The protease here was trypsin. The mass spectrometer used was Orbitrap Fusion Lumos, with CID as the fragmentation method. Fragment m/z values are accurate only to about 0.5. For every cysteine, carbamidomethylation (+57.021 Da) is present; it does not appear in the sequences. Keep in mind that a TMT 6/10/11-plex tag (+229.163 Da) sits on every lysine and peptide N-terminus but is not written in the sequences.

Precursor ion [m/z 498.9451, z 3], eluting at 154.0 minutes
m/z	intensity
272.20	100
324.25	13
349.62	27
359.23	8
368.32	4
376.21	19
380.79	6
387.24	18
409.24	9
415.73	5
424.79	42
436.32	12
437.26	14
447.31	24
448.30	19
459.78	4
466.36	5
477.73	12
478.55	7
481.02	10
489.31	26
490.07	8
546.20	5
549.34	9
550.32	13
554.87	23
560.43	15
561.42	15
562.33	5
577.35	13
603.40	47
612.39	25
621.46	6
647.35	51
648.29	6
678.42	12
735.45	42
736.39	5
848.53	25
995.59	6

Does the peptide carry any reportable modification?
Yes, the peptide bears oxidation on M7.

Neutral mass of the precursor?
With 1.00728 as the proton mass, (m/z − 1.00728) × 3 = 1493.813 Da.

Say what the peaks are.
y_2 = 272.20, y_5 2+ = 324.25, b_5-H2O 2+ = 359.23, b_5 2+ = 368.32, y_6 2+ = 380.79, y_3 = 387.24, y_7 2+ = 409.24, b_6-H2O 2+ = 415.73, b_6 2+ = 424.79, y_8 2+ = 459.78, b_7-H2O 2+ = 489.31, a_3 = 549.34, b_8 2+ = 554.87, b_3 = 577.35, b_9-H2O 2+ = 603.40, b_9 2+ = 612.39, y_5 = 647.35, y_5 iso1 = 648.29, b_4 = 678.42, b_5 = 735.45, b_5 iso1 = 736.39, b_6 = 848.53, b_7 = 995.59

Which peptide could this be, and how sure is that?
SIFTGLM(ox)IDPR (confident)

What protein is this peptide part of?
WD repeat-containing protein 75 (WDR75, Q8IWA0), residues 335 to 345.